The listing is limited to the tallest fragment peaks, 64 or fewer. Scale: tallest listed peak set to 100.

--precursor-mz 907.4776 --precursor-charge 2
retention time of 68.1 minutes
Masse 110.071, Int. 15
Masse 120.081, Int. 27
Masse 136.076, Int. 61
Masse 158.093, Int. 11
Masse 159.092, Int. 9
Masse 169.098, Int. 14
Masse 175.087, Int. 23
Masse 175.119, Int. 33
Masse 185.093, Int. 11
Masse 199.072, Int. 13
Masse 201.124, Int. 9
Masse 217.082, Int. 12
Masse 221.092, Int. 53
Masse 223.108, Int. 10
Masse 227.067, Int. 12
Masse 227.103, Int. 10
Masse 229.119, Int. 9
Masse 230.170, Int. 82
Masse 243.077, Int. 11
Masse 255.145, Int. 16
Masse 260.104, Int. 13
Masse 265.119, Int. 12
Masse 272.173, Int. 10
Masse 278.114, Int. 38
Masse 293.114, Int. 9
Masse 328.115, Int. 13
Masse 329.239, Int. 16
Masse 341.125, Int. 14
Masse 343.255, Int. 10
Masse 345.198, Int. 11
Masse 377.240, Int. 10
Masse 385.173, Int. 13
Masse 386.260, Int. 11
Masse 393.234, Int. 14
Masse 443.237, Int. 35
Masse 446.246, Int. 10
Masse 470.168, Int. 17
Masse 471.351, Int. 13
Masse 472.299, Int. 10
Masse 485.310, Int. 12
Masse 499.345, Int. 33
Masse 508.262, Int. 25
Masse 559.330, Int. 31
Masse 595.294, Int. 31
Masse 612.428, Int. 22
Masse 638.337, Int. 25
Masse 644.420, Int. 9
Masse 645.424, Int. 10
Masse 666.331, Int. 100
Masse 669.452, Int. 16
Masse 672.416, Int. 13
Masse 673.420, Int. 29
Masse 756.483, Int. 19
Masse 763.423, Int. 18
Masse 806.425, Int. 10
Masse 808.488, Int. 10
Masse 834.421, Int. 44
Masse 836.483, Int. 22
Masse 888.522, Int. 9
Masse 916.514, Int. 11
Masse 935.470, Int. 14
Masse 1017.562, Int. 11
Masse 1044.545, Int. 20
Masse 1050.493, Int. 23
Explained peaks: 175.119 = y1 +R | 272.173 = y2 +P | 443.237 = y4 +GN | 343.255 = b1 +[TMT6plex]-L | 472.299 = b2 +E | 559.330 = b3 +S | 672.416 = b4 +I | 1044.545 = b8 | 158.093 = y1-NH3 | 255.145 = y2-NH3 | 644.420 = a4 | 230.170 = cleaved tag
Possible peptides:
1. [TMT6plex]-LESIGAEDIVDGNPR 90%
Modifications: a TMT 6/10/11-plex tag on the N-terminus; Calculated mass: 1812.9420 Da; Explained intensity: 22%; Measured neutral mass: 1812.941 Da; Residues the ladder does not order: G5-D8, I9-D11, G12-N13

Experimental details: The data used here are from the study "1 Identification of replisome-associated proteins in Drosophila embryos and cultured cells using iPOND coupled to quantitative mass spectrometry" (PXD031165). organism=Drosophila melanogaster. Conditions of this sample: extract: iPOND streptavidin pull-down of EdU-labelled nascent chromatin; multiplexed conditions: EdU pulse and thymidine chase replicates. enzyme=trypsin. The experiment used HCD for fragmentation.